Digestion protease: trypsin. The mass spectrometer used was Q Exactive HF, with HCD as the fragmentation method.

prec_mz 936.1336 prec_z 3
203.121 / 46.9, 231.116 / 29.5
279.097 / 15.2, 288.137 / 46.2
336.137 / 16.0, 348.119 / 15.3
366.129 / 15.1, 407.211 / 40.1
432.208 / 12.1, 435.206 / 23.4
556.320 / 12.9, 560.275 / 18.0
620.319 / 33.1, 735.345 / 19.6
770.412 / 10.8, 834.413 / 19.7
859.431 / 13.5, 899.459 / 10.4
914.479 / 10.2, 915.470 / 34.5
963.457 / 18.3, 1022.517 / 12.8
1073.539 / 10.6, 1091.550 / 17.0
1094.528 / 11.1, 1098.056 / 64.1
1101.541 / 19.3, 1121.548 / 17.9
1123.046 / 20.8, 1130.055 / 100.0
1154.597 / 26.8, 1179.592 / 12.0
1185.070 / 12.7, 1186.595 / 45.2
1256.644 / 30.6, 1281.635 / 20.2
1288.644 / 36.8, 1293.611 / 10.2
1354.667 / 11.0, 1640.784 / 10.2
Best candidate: unassigned
Observed mass: 2805.379 Da